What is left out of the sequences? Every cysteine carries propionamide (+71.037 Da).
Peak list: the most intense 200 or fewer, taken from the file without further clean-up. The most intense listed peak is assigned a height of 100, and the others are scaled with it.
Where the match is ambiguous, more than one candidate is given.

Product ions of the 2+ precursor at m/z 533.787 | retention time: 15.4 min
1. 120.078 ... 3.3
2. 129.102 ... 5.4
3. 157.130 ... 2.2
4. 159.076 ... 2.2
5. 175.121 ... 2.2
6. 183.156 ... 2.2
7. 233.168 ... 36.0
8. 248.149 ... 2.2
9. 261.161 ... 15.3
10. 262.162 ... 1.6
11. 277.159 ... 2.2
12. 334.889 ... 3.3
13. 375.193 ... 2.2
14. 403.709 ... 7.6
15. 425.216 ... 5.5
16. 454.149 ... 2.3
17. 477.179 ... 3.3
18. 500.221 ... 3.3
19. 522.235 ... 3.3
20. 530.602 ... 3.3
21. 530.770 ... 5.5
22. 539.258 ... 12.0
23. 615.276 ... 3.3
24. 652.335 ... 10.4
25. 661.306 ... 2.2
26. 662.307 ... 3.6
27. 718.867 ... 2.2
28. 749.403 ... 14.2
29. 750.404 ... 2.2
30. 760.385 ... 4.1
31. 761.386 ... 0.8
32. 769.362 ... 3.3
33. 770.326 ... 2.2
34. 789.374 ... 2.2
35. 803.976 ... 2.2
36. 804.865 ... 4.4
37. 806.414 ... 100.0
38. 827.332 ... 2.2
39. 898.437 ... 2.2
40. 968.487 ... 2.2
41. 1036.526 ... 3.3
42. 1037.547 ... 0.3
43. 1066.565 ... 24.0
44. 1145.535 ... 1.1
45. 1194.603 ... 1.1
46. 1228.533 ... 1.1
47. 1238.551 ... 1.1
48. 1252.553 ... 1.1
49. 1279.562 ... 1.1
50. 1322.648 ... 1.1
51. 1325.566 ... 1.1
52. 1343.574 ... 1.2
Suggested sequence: FIGPLNYSR - high, 99%
Chemical formula: C50H75N13O13
Calculated mass: 1065.5607 Da
Bond coverage: 6 of 8
Source protein: Lumican (A0A8C4ISM2)
Taxon: Dicentrarchus labrax
Measured neutral mass: 1065.559 Da
Order not shown by the fragments: F1-I2, Y7-S8
Matched peaks: 175.121: y1 | 425.216: y3 | 539.258: y4 | 652.335: y5 | 749.403: y6 | 806.414: y7 | 403.709: y7²⁺ | 261.161: b2 | 522.235: y4-NH3 | 789.374: y7-NH3 | 233.168: a2 | 1066.565: precursor | 120.078: imm F | 262.162: b2 M+1 | 750.404: y6 M+1

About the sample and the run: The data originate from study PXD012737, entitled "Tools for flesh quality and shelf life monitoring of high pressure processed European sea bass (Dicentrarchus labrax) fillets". The sample originates from Dicentrarchus labrax. Conditions of this sample: run type: pooled QC. Digested with trypsin. Run on TripleTOF 5600.